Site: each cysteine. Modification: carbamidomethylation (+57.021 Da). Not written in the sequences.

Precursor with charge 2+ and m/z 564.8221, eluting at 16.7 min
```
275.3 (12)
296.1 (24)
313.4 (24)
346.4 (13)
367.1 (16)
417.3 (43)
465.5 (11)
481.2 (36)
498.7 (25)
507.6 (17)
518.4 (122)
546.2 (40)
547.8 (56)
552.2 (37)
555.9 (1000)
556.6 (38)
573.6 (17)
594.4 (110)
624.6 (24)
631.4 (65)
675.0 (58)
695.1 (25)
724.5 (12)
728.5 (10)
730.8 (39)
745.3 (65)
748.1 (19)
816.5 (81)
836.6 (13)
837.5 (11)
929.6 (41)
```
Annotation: y2 +QK (275.3); y3 +A (346.4); y4 +A (417.3); y5 +T (518.4); y6 +I (631.4); y7 +N (745.3); y8 +A (816.5); y9 +I (929.6); b3 +QAI (313.4); b3-NH3 (296.1); b5-NH3 (481.2); b6-NH3 (594.4); precursor-H2O++ (555.9)
Candidate: QAIANITAAQK
Probability correct: 0.99
Chemical formula: C48H85N15O16 | Backbone bonds with an ion: 8 of 10

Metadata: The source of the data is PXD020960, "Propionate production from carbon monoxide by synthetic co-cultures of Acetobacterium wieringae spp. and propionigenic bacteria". Organisms in this study: Acetobacterium wieringae and Anaerotignum neopropionicum DSM 3847. Sample conditions: strain: Acetobacterium wieringae strain JM + Anaerotignum neopropionicum DSM 3847; material: cell pellet; treatment: carbon monoxide with 20 mM acetate; medium: basal medium with 1 mM formate, 0.1 g/L yeast extract, 20 mM acetate, CO/N2/CO2 (50:30:20) headspace; time: day 4; extract: SDS lysate, in-gel trypsin digest; fraction: gel slice 1. The digesting enzyme was trypsin. MS/MS on LTQ Orbitrap, fragmentation by CID. MS2 resolution: low (0.5 m/z tolerance).